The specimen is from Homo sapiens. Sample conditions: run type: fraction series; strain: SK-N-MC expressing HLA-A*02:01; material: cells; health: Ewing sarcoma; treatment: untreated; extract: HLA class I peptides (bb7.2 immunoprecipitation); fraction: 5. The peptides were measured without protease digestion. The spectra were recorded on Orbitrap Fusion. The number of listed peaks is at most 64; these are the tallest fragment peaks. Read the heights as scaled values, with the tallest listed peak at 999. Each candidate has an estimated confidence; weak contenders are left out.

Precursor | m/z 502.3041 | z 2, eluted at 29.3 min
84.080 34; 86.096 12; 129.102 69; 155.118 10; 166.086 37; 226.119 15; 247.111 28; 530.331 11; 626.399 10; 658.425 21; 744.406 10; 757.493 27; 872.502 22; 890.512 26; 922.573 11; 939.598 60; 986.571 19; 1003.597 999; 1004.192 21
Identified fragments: 1003.597 precursor | 84.080 immonium K-NH3 | 247.111 b2 | 757.493 y7 | 872.502 b8 | 658.425 y6 | 86.096 immonium L/I | 530.331 y5 | 744.406 b7
Sequence: VM(ox)VKGVNKL
Estimated probability: 90%
Formula: C44H82N12O12S; Precursor error: +4.0 ppm; Share of listed intensity explained: 81%; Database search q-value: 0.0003; Organism: Homo sapiens; Observed mass: 1002.594 Da; Stretches of unproven order: V1-M2, G5-N7